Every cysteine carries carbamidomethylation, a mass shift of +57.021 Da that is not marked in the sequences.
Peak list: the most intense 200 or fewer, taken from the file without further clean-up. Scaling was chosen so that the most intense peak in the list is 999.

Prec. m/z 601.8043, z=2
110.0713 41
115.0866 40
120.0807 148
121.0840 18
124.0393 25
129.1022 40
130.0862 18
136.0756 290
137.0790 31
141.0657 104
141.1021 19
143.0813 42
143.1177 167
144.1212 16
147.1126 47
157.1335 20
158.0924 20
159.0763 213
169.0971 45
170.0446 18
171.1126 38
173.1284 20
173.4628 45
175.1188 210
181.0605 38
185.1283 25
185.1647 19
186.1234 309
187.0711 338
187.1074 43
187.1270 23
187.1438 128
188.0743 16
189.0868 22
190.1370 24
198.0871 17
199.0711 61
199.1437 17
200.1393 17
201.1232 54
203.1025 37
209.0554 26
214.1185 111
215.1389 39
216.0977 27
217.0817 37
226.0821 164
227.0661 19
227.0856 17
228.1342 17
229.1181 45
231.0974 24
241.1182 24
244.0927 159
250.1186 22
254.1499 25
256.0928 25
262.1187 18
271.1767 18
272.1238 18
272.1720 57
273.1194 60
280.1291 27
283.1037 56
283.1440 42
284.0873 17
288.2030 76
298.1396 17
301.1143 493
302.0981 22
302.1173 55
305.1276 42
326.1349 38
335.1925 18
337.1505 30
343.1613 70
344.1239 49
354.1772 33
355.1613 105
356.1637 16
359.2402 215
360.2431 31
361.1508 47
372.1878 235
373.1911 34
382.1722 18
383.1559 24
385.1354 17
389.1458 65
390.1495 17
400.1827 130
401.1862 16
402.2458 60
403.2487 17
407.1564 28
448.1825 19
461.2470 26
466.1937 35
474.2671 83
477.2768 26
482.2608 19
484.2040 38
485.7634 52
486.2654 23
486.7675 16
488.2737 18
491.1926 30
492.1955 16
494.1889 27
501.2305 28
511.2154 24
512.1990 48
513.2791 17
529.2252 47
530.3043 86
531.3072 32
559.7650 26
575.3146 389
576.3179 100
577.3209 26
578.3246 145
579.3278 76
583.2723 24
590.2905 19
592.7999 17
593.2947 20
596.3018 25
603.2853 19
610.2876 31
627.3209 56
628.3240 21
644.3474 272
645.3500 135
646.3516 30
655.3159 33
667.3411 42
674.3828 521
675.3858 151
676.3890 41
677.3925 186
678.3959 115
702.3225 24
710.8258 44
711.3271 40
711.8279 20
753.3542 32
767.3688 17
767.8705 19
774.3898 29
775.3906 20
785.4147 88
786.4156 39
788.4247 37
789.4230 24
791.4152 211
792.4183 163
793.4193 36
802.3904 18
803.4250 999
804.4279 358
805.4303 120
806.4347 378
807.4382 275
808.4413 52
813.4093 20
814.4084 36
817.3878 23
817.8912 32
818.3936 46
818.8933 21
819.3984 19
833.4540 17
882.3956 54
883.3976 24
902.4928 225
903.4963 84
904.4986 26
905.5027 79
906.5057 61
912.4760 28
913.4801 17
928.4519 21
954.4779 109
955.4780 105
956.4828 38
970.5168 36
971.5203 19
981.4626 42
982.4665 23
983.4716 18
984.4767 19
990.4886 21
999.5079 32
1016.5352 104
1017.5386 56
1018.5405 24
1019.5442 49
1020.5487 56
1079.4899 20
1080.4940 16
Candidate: GENVEVTDALR
Confidence in the match: 99%
Error: +0.1 ppm
Backbone bonds with an ion: 9 of 10
Precursor neutral mass: 1201.594 Da
Order not shown by the fragments: G1-E2
Ion assignments: y_1 (175.1188), y_2 (288.2030), y_3 (359.2402), y_4 (474.2671), y_5 (575.3146), y_6 (674.3828), y_7 (803.4250), y_8 (902.4928), y_9 (1016.5352), b_2 (187.0711), b_3 (301.1143), b_4 (400.1827), b_5 (529.2252), y_1-NH3 (158.0924), y_2-NH3 (271.1767), y_7-H2O (785.4147), y_9-NH3 (999.5079), b_3-H2O (283.1037), b_3-NH3 (284.0873), b_4-H2O (382.1722), b_4-NH3 (383.1559), b_5-H2O (511.2154), b_5-NH3 (512.1990), b_6-H2O (610.2876), a_2 (159.0763), a_3 (273.1194), a_4 (372.1878), a_5 (501.2305), prec-H2O^2+ (592.7999), prec-NH3^2+ (593.2947), AL-CO internal (157.1335), VT-CO internal (173.1284), AL internal (185.1283), NV-CO internal (186.1234), TD-CO internal (189.0868), TD-H2O internal (199.0711), VT internal (201.1232), NV internal (214.1185), EN-CO internal (216.0977), TD internal (217.0817), EN-H2O internal (226.0821), VE internal (229.1181), EN internal (244.0927), ENV internal (343.1613), NV-CO internal iso1 (187.1270), EN-H2O internal iso1 (227.0856), b_3 iso1 (302.1173), y_3 iso1 (360.2431), a_4 iso1 (373.1911), b_4 iso1 (401.1862), y_5 iso1 (576.3179), y_5 iso2 (577.3209), y_6 iso1 (675.3858), y_6 iso2 (676.3890), y_7-H2O iso1 (786.4156), y_7 iso1 (804.4279), y_7 iso2 (805.4303), y_8 iso1 (903.4963), y_8 iso2 (904.4986), y_9 iso1 (1017.5386), y_9 iso2 (1018.5405)
Apparently also in the isolation window: GITINTSHVEYETANR (3+), giving b_2 (171.1126), y_4 (461.2470), y_5 (590.2905), y_6 (753.3542), y_7 (882.3956), y_8 (981.4626)

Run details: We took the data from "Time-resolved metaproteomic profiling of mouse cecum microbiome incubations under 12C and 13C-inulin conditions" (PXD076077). The enzyme used for digestion was trypsin. Instrument used: Orbitrap Fusion. Fragmentation used: HCD.